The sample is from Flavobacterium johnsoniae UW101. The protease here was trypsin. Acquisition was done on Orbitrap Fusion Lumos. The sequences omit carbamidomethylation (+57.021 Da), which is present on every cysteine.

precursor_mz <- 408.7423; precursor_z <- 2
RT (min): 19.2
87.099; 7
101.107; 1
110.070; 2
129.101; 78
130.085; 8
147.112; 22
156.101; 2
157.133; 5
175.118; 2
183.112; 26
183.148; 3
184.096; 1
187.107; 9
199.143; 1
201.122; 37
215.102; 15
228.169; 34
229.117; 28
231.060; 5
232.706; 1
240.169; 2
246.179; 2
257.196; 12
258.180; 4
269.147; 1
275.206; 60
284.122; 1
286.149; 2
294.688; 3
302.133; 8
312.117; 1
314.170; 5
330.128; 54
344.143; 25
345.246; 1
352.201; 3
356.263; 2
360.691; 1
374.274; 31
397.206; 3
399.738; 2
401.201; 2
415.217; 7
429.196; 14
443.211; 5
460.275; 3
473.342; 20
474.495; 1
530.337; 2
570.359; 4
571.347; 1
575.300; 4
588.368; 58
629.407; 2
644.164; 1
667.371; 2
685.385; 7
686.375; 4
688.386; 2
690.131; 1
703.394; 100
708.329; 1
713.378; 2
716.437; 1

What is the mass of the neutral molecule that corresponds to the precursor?
In daltons, 815.470, from (m/z − 1.00728) × 2.

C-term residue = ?
K, lysine.

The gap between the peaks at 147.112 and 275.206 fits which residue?
Spacing 128.094 -> lysine (K), residue mass 128.095.

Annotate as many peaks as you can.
[(147.112, "y_1"), (275.206, "y_2"), (374.274, "y_3"), (473.342, "y_4"), (588.368, "y_5"), (294.688, "y_5(2+)"), (703.394, "y_6"), (352.201, "y_6(2+)"), (229.117, "b_2"), (344.143, "b_3"), (443.211, "b_4"), (129.101, "y_1-H2O"), (130.085, "y_1-NH3"), (257.196, "y_2-H2O"), (258.180, "y_2-NH3"), (356.263, "y_3-H2O"), (570.359, "y_5-H2O"), (571.347, "y_5-NH3"), (685.385, "y_6-H2O"), (201.122, "a_2"), (415.217, "a_4"), (399.738, "precursor-H2O(2+)"), (187.107, "int DV-CO"), (199.143, "int VV"), (215.102, "int DV"), (228.169, "int VK"), (231.060, "int DD"), (314.170, "int DVV"), (330.128, "int DDV"), (429.196, "int DDVV"), (101.107, "immonium K")]

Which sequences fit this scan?
LDDVVKK
Chance of being right: 99%